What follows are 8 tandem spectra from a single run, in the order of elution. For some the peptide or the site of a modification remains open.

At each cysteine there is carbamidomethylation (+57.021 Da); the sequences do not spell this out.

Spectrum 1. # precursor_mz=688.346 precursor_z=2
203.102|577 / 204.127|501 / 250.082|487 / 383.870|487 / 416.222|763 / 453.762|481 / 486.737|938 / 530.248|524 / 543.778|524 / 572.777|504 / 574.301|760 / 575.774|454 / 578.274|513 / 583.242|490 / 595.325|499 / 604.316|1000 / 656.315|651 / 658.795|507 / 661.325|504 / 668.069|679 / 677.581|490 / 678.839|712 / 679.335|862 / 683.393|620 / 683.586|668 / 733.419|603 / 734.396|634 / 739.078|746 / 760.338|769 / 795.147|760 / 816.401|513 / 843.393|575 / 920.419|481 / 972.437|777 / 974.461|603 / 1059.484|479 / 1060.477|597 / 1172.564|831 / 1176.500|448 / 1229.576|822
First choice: WREELEESLGK
Chance of being right: 95%
Bonds covered: 5 of 10; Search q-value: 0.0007; Protein match: GTP-binding protein (NEF87_002033, A0ABY6HQG9); Taxon: Candidatus Lokiarchaeum; Measured neutral mass: 1374.677 Da
Annotated peaks: b8(2+) at 530.25, b9-NH3(2+) at 578.27, p-H2O(2+) at 679.34, b6 at 843.39, b7 at 972.44, b8 at 1059.48, b9 at 1172.56, b10 at 1229.58

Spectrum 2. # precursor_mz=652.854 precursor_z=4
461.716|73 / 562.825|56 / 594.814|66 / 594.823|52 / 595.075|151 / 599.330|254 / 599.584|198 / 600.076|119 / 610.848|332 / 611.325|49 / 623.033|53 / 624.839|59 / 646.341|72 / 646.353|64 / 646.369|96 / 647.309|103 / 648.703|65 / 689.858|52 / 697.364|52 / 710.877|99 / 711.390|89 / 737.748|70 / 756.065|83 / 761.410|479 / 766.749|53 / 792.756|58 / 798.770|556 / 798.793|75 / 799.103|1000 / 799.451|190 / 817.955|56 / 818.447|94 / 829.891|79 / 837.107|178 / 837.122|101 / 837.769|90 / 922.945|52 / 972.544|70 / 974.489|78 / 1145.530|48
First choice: VDPSEHPVLLTEAPLNPRPNREK
Chance of being right: 90%
Bonds covered: 9 of 22; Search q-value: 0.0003; Protein match: Actin, cytoplasmic 2 (NEF87_003313, A0ABY6HUK8); Taxon: Candidatus Lokiarchaeum; Measured neutral mass: 2607.387 Da
Annotated peaks: b11(2+) at 594.81, y10(2+) at 610.85, y11(2+) at 646.37, internal PSEHPV at 647.31, y17(3+) at 648.70, y12(2+) at 710.88, y13(2+) at 761.41, y21(3+) at 798.77, y21(3+) 13C at 799.10, y6 at 799.45, y14(2+) at 817.96, y22(3+) at 837.11, y17(2+) at 972.54, b9 at 974.49

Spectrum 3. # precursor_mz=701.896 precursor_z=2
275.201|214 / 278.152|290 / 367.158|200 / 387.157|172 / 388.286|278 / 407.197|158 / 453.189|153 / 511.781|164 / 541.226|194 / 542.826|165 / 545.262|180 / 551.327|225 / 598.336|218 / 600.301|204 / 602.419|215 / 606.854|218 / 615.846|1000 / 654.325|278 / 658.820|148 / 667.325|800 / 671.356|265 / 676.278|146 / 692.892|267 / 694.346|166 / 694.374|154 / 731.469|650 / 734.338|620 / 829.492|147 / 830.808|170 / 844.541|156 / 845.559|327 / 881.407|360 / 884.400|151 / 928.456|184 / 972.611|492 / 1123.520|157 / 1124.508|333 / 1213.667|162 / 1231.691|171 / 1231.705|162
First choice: TAEEQIETILKK
Chance of being right: 99%
Bonds covered: 8 of 11; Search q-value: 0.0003; Protein match: Ribosome maturation protein SDO1 (NEF87_002552, A0ABY6HV81); Taxon: Candidatus Lokiarchaeum; Measured neutral mass: 1401.777 Da
Annotated peaks: y2 at 275.20, y3 at 388.29, b5-H2O at 541.23, y9(2+) at 551.33, y5 at 602.42, y10-H2O(2+) at 606.85, y10(2+) at 615.85, p-H2O(2+) at 692.89, y6 at 731.47, y7 at 844.54, b8-H2O at 884.40, y8 at 972.61, y10-NH3 at 1213.67

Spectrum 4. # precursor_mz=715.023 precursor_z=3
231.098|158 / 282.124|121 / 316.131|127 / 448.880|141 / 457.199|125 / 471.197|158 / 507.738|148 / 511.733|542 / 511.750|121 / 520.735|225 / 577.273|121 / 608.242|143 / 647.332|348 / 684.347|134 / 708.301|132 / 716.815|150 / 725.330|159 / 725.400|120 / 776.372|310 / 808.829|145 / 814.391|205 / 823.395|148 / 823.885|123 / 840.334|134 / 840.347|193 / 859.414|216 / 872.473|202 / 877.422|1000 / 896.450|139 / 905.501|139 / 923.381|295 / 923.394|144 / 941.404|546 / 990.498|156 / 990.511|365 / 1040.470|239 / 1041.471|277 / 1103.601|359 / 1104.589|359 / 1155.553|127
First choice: HSENGTVDTVIITETLDGNK
Chance of being right: 90%
Bonds covered: 8 of 19; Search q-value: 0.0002; Protein match: DNA-directed RNA polymerase subunit beta (NEF87_002137, A0ABY6HSL7); Taxon: Candidatus Lokiarchaeum; Measured neutral mass: 2142.047 Da
Annotated peaks: internal TE at 231.10, b9(2+) at 471.20, b10-H2O(2+) at 511.73, b10(2+) at 520.74, b11(2+) at 577.27, b6-H2O at 608.24, y6 at 647.33, b13(2+) at 684.35, b7-NH3 at 708.30, b7 at 725.33, y7 at 776.37, b8 at 840.35, y8-H2O at 859.41, y8 at 877.42, b9-H2O at 923.38, b9 at 941.40, y9 at 990.51, b10 at 1040.47, b10 13C at 1041.47, y10 at 1103.60

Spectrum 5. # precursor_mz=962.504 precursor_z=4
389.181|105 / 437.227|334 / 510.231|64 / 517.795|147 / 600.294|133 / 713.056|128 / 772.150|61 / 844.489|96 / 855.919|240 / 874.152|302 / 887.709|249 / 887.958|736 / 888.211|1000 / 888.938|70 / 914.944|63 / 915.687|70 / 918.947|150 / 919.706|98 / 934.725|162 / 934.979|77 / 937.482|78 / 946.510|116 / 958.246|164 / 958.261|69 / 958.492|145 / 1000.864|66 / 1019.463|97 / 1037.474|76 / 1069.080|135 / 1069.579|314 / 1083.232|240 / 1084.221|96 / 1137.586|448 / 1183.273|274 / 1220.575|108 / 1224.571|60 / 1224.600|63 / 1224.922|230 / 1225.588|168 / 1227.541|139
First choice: IWHYTFYTDLRVDPSEHPVLLTEAPLNPRPNR
Chance of being right: 60%
Lower-ranked matches: something else, probability 40%
Measured neutral mass: 3845.987 Da
Annotated peaks: b3 at 437.23, y9(2+) at 517.80, b4 at 600.29, y19(3+) at 713.06, b13(2+) at 855.92, y23(3+) at 874.15, y30(4+) at 887.71, y30(4+) 13C at 887.96, y30(4+) 13C2 at 888.21, y8-NH3 at 946.51, p-NH3(4+) at 958.25, p-NH3(4+) 13C at 958.49, y19(2+) at 1069.08, y19(2+) 13C at 1069.58, y28(3+) at 1083.23, y29(3+) at 1137.59, y30(3+) at 1183.27, b9 at 1227.54

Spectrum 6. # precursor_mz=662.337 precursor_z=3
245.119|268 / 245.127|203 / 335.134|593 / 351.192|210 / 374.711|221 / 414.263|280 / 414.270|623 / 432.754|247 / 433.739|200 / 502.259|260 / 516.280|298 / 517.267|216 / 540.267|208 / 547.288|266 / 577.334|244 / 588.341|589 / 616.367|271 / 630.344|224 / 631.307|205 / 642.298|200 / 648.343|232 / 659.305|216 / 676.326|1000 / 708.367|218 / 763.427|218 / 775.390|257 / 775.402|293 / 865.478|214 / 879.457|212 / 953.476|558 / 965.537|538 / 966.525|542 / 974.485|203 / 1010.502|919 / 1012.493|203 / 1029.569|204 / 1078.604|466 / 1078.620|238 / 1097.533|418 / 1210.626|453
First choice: DLYGNIVLSGGSTMYPGLK
Chance of being right: 90%
Bonds covered: 8 of 18; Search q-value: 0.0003; Protein match: Actin, cytoplasmic 2 (NEF87_003313, A0ABY6HUK8); Taxon: Candidatus Lokiarchaeum; Measured neutral mass: 1983.989 Da
Annotated peaks: internal YGN at 335.13, y4 at 414.27, y11-H2O(2+) at 540.27, y5 at 577.33, b6-NH3 at 659.31, b6 at 676.33, y6 at 708.37, b7 at 775.40, y9 at 953.48, y10 at 1010.50, y11 at 1097.53, y12 at 1210.63

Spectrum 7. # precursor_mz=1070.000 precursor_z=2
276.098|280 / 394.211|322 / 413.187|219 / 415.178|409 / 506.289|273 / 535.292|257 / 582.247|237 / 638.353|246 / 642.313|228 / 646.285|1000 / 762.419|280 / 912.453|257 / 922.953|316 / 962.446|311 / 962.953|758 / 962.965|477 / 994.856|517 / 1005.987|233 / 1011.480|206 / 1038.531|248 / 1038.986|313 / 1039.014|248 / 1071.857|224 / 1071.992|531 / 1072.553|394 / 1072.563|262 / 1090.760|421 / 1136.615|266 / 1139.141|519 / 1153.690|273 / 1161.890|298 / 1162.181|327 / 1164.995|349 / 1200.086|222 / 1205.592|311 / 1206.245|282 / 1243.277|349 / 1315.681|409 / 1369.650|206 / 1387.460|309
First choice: SGAPVSM[Oxidation]PGMMDTVLNLGMSK
Chance of being right: 50%
Lower-ranked matches: something else, probability 50%
Measured neutral mass: 2137.985 Da
Annotated peaks: b5-H2O at 394.21, y5 at 535.29, b7 at 646.29, y7 at 762.42, y18(2+) at 962.45

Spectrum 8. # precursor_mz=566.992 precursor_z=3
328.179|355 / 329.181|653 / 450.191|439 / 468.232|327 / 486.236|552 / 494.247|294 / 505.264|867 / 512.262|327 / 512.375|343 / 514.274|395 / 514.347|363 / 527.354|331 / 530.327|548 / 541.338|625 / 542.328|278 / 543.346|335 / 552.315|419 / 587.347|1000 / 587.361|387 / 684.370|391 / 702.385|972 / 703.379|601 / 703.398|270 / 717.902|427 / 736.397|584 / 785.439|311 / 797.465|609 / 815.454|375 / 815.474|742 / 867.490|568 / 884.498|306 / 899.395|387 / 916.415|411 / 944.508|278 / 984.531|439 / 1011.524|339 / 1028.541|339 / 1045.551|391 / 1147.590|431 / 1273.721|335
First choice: VISQLLTELDGLAQAK
Chance of being right: 90%
Bonds covered: 7 of 15; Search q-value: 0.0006; Protein match: VCP-like ATPase (NEF87_004010, A0ABY6HW16); Taxon: Candidatus Lokiarchaeum; Measured neutral mass: 1697.954 Da
Annotated peaks: y3-NH3 at 329.18, y10-H2O(2+) at 514.27, y5 at 530.33, b5 at 541.34, y6 at 587.35, y7-H2O at 684.37, y7 at 702.39, y8-H2O at 797.47, y8 at 815.45, b8-NH3 at 867.49, b8 at 884.50, y9 at 944.51, y10-NH3 at 1028.54, y10 at 1045.55

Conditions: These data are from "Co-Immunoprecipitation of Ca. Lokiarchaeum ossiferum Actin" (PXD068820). Organism: Candidatus Lokiarchaeum ossiferum. Sample conditions: material: formaldehyde-crosslinked cell lysate; treatment: anti-Lokiactin antibody pull-down; extract: immunoprecipitation, on-bead digest. The protease used was trypsin. Analysis was carried out on timsTOF HT.